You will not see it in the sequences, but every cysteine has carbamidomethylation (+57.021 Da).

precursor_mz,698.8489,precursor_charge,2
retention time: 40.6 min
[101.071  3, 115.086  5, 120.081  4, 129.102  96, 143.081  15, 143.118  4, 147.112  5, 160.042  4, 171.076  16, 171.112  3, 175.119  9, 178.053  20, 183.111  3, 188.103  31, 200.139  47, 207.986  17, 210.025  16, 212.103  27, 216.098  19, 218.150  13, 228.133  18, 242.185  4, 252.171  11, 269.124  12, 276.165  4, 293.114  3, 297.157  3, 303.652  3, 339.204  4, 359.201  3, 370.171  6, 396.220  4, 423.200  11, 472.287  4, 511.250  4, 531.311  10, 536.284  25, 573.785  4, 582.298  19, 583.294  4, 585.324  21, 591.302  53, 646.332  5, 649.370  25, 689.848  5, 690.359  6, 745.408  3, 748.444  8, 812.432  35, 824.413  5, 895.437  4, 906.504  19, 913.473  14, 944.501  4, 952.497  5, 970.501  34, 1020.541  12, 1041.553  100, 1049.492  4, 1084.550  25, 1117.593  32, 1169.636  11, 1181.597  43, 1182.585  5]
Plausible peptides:
1) NTPNGTYIIM(+15.99)TR (very high, 99%)
Mods: oxidation on M10; Chemical formula: C59H97N17O20S; Precursor error: +1.1 ppm; Bonds covered: 10 of 11; Source protein: Ykud domain-containing protein (RAM_02320, A0A9R0NQX6); Location: 280-291; Organism: Amycolatopsis mediterranei; Order taken from the database: N1-T2
Fragment assignments:
m/z 175.119: y1
m/z 188.103: a2
m/z 216.098: b2
m/z 269.124: internal PNG
m/z 276.165: y2
m/z 359.201: y3-CH4SO
m/z 370.171: internal TPNG
m/z 423.200: y3
m/z 472.287: y4-CH4SO
m/z 536.284: y4
m/z 582.298: y10-H2O²⁺
m/z 591.302: y10²⁺
m/z 649.370: y5
m/z 689.848: precursor-H2O²⁺
m/z 812.432: y6
m/z 906.504: y8-CH4SO
m/z 913.473: y7
m/z 952.497: y8-H2O
m/z 970.501: y8
m/z 1020.541: y9-CH4SO
m/z 1084.550: y9
m/z 1117.593: y10-CH4SO
m/z 1181.597: y10

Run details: Sample source (organism): Amycolatopsis mediterranei S699. Conditions of this sample: material: cells. The peptides come from proteins digested with trypsin. The experiment used Q Exactive as its mass spectrometer.